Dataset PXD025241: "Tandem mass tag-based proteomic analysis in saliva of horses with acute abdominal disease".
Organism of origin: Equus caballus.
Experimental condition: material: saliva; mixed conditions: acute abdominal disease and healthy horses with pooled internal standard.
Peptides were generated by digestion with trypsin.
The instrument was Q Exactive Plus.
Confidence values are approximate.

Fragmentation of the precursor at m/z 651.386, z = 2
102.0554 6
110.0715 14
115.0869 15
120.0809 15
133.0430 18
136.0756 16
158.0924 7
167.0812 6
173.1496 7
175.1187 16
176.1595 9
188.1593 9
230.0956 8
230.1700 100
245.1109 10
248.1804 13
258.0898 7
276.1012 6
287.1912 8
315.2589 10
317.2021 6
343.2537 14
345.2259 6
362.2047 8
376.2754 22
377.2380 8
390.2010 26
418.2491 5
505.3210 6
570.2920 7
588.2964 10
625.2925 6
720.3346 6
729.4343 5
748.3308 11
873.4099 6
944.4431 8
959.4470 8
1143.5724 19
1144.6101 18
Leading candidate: (tmt)-STPTLVEIGR (favoured)
Precursor neutral mass: 1300.757 Da
Annotation:
intact tag 230.1700
y1 175.1187
y1-NH3 158.0924
b1 317.2021
y3 345.2259
imm. E 102.0554
b2 418.2491
b5 729.4343